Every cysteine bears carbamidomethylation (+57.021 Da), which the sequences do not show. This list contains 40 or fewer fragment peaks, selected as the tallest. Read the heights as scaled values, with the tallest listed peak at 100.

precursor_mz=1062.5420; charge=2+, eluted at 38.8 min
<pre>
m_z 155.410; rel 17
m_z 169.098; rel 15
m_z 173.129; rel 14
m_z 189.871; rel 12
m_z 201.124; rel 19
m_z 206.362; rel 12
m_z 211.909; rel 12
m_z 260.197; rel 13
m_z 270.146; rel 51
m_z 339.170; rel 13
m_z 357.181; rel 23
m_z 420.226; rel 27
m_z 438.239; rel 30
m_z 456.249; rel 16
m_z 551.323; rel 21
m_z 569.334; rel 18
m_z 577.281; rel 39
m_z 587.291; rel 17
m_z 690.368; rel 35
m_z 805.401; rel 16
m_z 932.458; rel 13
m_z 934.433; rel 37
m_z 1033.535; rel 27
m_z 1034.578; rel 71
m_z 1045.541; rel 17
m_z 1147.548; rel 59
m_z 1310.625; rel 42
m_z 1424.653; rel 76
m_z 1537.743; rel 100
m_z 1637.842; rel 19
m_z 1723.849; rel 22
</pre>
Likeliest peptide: LSSLSVINYNVEDLSDDLK - 99%
Modified residues: none
Formula: C92H150N22O35
Theoretical neutral mass: 2123.0634 Da
Precursor error: +2.8 ppm
Explained intensity: 60%
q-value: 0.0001
Neutral mass: 2123.069 Da
Stretches of unproven order: L1-S2, S3-L4, S5-V6, N10-V11, S15-D17, L18-K19
Fragment assignments: 173.129 a2+, 201.124 b2+, 260.197 y2+, 270.146 b3-H2O+, 569.334 b6-H2O+, 577.281 y5+, 690.368 y6+, 805.401 y7+, 934.433 y8+, 1147.548 y10+, 1310.625 y11+, 1424.653 y12+, 1537.743 y13+, 1723.849 y15+

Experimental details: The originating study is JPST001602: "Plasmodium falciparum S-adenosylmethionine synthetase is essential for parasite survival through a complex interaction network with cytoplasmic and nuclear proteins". Sample details: organism: Plasmodium falciparum; strain: NF54; extract: streptavidin pull-down of biotinylated proteins; method: nanoLC-MS/MS Orbitrap Exploris 480 DDA positive mode. The digestion used trypsin. The data were collected using HCD fragmentation.